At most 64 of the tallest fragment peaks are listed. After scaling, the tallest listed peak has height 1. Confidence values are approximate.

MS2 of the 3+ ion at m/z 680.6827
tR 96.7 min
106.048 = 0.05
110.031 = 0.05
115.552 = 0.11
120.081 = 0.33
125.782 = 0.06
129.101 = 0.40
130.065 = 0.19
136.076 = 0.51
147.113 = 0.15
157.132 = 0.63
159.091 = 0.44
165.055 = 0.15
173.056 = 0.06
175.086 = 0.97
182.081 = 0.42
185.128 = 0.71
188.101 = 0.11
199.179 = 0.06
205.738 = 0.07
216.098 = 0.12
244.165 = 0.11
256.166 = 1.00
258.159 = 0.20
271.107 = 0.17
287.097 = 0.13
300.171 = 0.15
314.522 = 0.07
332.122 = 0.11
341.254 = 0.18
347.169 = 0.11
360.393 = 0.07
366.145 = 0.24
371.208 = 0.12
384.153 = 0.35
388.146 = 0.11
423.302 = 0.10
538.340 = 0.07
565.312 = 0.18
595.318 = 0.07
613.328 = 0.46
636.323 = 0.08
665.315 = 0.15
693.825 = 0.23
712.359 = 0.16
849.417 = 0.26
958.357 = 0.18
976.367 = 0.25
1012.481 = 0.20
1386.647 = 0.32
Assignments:
* 712.359 = y6
* 849.417 = y7 +H
* 1012.481 = y8 +Y
* 665.315 = y11++ +PGY
* 1386.647 = y12 +G
* 693.825 = y12++
* 185.128 = b2 +AL
* 256.166 = b3 +A
* 258.159 = y2-H2O
* 157.132 = a2
* 300.171 = int(IW)
* 371.208 = int(AIW)
* 384.153 = int(GYY)
* 120.081 = Imm-F
* 136.076 = Imm-Y
* 159.091 = Imm-W
Plausible peptides:
1. ALAIWVGPGYYHFTTSTR (prob. 90%)
Elemental formula: C97H138N24O25 | Precursor mass error: -0.1 ppm | Matched intensity: 51% | Backbone bonds with an ion: 7 of 17

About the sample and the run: The protease used was trypsin. Measurements were performed with LTQ Orbitrap Elite as the instrument.